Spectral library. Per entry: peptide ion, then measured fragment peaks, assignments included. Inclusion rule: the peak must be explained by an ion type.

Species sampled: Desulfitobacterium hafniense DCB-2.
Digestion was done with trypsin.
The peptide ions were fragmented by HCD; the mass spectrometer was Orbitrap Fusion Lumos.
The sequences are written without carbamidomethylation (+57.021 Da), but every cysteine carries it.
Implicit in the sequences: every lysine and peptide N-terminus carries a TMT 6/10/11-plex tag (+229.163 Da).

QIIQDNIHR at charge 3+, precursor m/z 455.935
101.072 5 imm(Q)
110.072 14 imm(H)
156.594 2 y2++
158.094 4 y1-NH3
175.120 26 y1
230.079 3 int. DN
230.172 9 intact tag
244.095 3 int. QD
251.152 2 int. IH
294.169 2 y2-H2O
295.153 10 y2-NH3
312.180 18 y2
330.236 14 a1
358.138 2 int. QDN
358.232 100 b1
408.238 2 y3-NH3
425.265 9 y3
443.321 18 a2
471.316 80 b2
480.224 1 int. DNIH
522.282 5 y4-NH3
539.309 20 y4
556.406 3 a3
584.401 19 b3
637.310 4 y5-NH3
654.336 18 y5
712.460 3 b4
764.384 3 y6-H2O
765.369 16 y6-NH3
782.395 16 y6
810.461 1 b5-NH3
827.488 6 b5
895.479 2 y7
941.531 2 b6
Confidence: very high

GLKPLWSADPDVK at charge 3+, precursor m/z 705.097
159.093 7 imm(W)
230.172 85 intact tag
287.194 9 b1
372.284 10 a2
376.278 30 y1
379.273 18 b3++
400.279 11 b2
475.348 58 y2
484.343 22 b5++
577.383 12 b6++
590.375 13 y3
620.899 12 b7++
687.428 100 y4
713.931 40 b9++
729.544 6 a3
757.539 19 b3
802.456 8 y5
819.971 8 b11++
820.473 10 b11++ M+1
873.493 6 y6
960.526 9 y7
967.677 6 b5
1356.742 6 y10
1426.853 7 b9
1427.856 8 b9 M+1
Confidence: very high

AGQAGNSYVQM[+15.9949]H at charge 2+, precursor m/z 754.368
101.072 4 imm(Q)
110.072 54 imm(H)
136.077 38 imm(Y)
156.078 100 y1
228.136 3 int. VQ
230.172 21 intact tag
239.116 31 y2-CH4SO
251.104 3 int. SY
273.214 7 a1
276.103 5 int. QM[+15.9949]
285.104 17 y2-H2O
301.210 10 b1
303.114 15 y2
358.232 9 b2
367.175 5 y3-CH4SO
413.163 8 y3-H2O
414.147 13 y3-NH3
458.297 7 a3
466.244 6 y4-CH4SO
486.291 41 b3
529.334 6 a4
557.329 29 b4
614.351 24 b5
700.399 13 a6
722.368 6 p-CH4SO++
728.394 48 b6
787.431 24 a7
797.416 30 b7-H2O
798.405 3 b7-NH3
815.426 89 b7
950.495 56 a8
960.479 14 b8-H2O
961.466 8 b8-NH3
978.490 93 b8
1049.563 25 a9
1060.532 5 b9-NH3
1077.559 53 b9
1177.622 7 a10
1188.592 4 b10-NH3
1205.619 33 b10
1288.652 4 b11-CH4SO
Confidence: very high

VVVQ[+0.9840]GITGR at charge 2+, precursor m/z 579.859
112.088 6 imm(R-NH3)
158.093 26 y1-NH3
159.077 4 int. TG
171.150 6 int. VV-CO
175.120 38 y1
199.145 7 int. VV
215.115 14 y2-NH3
229.120 4 int. VQ[+0.9840]
230.172 100 intact tag
232.142 8 y2
272.162 5 int. GIT
286.142 9 int. VQ[+0.9840]G
301.246 33 a1
316.164 21 y3-NH3
329.241 46 b1
333.190 7 y3
385.211 6 int. VVQ[+0.9840]G
400.315 6 a2
428.310 40 b2
499.384 5 a3
503.297 45 y5
527.379 29 b3
570.854 4 p-H2O++
628.427 5 a4
632.340 12 y6
656.422 26 b4
713.443 69 b5
731.408 23 y7
798.533 11 a6
826.528 20 b6
830.477 51 y8
927.576 6 b7
Confidence: very high

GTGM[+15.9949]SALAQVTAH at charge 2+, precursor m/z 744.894
101.072 4 imm(Q)
110.072 36 imm(H)
156.078 100 y1
185.130 2 int. AL
200.104 7 int. AQ
209.105 8 y2-H2O
227.115 28 y2
230.172 6 intact tag
287.194 3 b1
328.164 17 y3
360.247 3 a2
388.242 3 b2
427.233 5 y4
445.264 6 b3
528.302 4 b4-CH4SO
592.300 5 b4
615.334 12 b5-CH4SO
661.322 6 b5-H2O
679.332 10 b5
686.371 37 b6-CH4SO
712.892 4 p-CH4SO++
722.374 5 a6
732.361 2 b6-H2O
750.370 35 b6
799.456 37 b7-CH4SO
810.451 2 y8
835.459 4 a7
863.454 21 b7
870.493 35 b8-CH4SO
934.492 22 b8
998.552 40 b9-CH4SO
1034.556 3 a9
1062.550 15 b9
1097.621 13 b10-CH4SO
1161.620 4 b10
1198.669 10 b11-CH4SO
1269.705 3 b12-CH4SO
Confidence: very high